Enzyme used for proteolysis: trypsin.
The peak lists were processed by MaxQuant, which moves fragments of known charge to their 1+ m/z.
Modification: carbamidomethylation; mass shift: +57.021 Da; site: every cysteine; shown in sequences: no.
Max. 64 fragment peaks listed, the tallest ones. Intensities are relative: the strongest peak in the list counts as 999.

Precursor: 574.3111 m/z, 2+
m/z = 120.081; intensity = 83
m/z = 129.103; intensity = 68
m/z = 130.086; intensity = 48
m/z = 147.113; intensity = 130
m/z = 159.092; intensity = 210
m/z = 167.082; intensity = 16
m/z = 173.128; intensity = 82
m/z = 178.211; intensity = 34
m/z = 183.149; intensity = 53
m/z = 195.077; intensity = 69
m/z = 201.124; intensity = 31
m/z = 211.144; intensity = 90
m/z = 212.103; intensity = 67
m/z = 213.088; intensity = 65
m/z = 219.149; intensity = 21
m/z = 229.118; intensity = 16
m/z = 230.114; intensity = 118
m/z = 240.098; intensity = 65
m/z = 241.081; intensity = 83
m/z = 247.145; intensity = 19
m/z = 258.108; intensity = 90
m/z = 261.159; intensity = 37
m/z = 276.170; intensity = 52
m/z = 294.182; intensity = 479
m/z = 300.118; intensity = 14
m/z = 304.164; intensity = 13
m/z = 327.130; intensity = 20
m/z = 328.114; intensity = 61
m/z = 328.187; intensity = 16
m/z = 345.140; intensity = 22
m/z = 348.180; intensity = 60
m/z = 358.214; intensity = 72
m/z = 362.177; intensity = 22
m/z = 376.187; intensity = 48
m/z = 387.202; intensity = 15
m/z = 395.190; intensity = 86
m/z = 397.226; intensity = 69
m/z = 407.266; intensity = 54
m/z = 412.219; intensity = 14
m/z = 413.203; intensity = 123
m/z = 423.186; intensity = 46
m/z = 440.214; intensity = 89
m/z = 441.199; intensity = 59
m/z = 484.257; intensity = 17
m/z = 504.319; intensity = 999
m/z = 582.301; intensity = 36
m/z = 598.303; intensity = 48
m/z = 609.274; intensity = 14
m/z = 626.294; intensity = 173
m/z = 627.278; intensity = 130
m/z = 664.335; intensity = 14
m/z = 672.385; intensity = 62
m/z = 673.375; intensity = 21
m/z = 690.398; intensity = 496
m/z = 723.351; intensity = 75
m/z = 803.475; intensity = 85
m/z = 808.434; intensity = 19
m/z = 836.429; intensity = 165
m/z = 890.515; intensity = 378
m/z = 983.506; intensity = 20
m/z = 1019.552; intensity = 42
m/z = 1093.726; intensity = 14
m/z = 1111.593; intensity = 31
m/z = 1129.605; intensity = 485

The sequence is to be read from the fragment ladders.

Precursor record: m/z 574.3111 | charge 2+ | neutral mass 1146.608 Da.

In the y series, reading runs from the C-terminus and begins at water plus a proton (19.018):
y1 147.113: +128.095 = K
y2 294.182: +147.069 = F
y3 407.266: +113.084 = L/I
y4 504.319: +97.053 = P
y5 690.398: +186.079 = W
y6 803.475: +113.077 = L/I
y7 890.515: +87.040 = S
y8 1019.552: +129.037 = E
The gap from the last y ion to the whole peptide (MH+) is 128.06, which corresponds to Q

Here is the b series, read from the N-terminus and starting from a proton (1.007):
b2 258.108: +257.101 = a mass that would fit A + W, or C(+57.02) + P, or E + Q
b3 345.140: +87.032 = S

The peptide in the match is QESLWPIFK, at 1146.607 Da by calculation. The mass differences alone cannot distinguish L from I.

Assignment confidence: high, 99%
Peak labels: 120.081 = imm(F), 129.103 = y1-H2O, 130.086 = y1-NH3, 147.113 = y1, 159.092 = imm(W), 173.128 = int(SL-CO), 183.149 = int(PI-CO), 201.124 = int(SL), 211.144 = int(PI), 230.114 = a2, 240.098 = b2-H2O, 241.081 = b2-NH3, 258.108 = b2, 261.159 = int(IF), 276.170 = y2-H2O, 294.182 = y2, 327.130 = b3-H2O, 328.114 = b3-NH3, 345.140 = b3, 358.214 = int(PIF), 387.202 = int(SLW), 397.226 = int(LWP), 407.266 = y3, 440.214 = b4-H2O, 441.199 = b4-NH3, 484.257 = int(SLWP), 504.319 = y4, 626.294 = b5-H2O, 627.278 = b5-NH3, 673.375 = y5-NH3, 690.398 = y5, 723.351 = b6-H2O, 803.475 = y6, 836.429 = b7-H2O, 890.515 = y7, 983.506 = b8-H2O, 1019.552 = y8